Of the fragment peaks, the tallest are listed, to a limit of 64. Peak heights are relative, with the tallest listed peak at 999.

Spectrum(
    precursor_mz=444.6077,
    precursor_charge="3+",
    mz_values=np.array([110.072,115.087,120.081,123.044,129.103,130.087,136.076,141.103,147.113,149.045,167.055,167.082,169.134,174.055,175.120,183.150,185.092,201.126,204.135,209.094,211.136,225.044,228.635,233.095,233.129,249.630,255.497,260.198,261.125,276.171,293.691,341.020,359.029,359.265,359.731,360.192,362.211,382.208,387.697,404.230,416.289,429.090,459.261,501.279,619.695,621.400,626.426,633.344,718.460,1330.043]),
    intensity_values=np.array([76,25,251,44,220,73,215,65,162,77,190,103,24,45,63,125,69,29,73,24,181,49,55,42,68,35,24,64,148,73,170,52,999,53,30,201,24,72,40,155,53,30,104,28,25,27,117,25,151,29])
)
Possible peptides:
* FKQPIPYVVIK | very high
Share of listed intensity explained: 36%
Bond coverage: 8 of 10
Protein match: Protein YmaB (ymaB, P50619)
Protein positions: 59-69
Neutral mass: 1330.801 Da
Peak identities: F immonium 120.081, y1-H2O 129.103, y1-NH3 130.087, Y immonium 136.076, y1 147.113, y2 260.198, b2 276.171, y3 359.265, y6²⁺ 359.731, int. PYV 360.192, int. YVV 362.211, b3 404.230, int. PYVV 459.261, b4 501.279, y5 621.400, y6 718.460

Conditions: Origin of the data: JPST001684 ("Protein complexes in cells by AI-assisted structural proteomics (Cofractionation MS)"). The origin of the sample is Bacillus subtilis subsp. subtilis str. 168. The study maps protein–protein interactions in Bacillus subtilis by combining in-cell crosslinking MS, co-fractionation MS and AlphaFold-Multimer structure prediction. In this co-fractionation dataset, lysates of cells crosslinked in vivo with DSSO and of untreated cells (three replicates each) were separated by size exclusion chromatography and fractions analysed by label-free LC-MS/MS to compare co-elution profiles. Recorded for this sample: strain: 168. Digested with trypsin. These spectra were measured on Q Exactive.